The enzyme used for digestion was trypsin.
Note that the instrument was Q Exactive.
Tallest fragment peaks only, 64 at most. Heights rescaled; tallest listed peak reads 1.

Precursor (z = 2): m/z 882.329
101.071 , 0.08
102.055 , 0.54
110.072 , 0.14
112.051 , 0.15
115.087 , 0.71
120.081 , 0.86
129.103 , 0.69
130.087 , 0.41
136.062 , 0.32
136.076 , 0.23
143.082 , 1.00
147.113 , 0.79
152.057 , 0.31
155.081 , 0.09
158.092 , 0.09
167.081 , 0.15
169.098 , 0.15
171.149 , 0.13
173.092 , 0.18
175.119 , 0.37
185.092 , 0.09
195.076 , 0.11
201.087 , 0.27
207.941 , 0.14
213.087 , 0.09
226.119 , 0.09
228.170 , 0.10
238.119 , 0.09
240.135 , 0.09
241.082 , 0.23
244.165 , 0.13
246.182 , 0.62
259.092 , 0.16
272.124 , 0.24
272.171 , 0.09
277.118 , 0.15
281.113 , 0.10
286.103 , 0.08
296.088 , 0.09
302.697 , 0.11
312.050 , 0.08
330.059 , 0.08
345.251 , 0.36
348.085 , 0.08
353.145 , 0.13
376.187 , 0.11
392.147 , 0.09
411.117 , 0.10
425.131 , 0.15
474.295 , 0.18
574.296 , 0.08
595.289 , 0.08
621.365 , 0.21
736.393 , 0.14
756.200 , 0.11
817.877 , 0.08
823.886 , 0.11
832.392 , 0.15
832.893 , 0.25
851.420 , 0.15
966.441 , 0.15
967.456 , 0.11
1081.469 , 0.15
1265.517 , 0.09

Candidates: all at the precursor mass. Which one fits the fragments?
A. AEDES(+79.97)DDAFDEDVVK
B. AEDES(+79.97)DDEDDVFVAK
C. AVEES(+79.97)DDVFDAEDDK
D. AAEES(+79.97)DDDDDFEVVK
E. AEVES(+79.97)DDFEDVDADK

Best fit: D
The b and y ions that match come to 5 for A, 2 for B, 1 for C, 11 for D and 2 for E.

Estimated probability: 0.99
Marked peaks: Imm-E 102.055; a2 115.087; Imm-F 120.081; y1-H2O 129.103; y1-NH3 130.087; b2 143.082; y1 147.113; internal AE-CO 173.092; internal AE 201.087; y2-H2O 228.170; internal EE-H2O 241.082; y2 246.182; internal EE 259.092; b3 272.124; internal FE 277.118; y3 345.251; internal FEV 376.187; internal DFE 392.147; y4 474.295; y5 621.365; y6 736.393; y7 851.420; y8 966.441; y9 1081.469; y11-H3PO4 1265.517